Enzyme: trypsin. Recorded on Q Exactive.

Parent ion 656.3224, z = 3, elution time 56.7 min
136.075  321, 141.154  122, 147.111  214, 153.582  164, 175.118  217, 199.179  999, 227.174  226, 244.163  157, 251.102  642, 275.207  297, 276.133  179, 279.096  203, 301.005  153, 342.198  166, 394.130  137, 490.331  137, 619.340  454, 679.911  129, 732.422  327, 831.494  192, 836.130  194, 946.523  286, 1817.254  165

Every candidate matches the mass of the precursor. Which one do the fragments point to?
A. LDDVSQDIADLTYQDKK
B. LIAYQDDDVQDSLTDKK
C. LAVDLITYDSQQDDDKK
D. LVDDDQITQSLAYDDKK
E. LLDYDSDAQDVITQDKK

E
Matches among the b and y ions: 2 for A, 3 for B, 2 for C, 2 for D and 8 for E.

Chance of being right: 99%
Peak annotations: 136.075 is imm. Y | 147.111 is y1 | 199.179 is a2 | 227.174 is b2 | 251.102 is internal DY-CO | 275.207 is y2 | 279.096 is internal DY | 342.198 is b3 | 619.340 is y5 | 732.422 is y6 | 831.494 is y7 | 946.523 is y8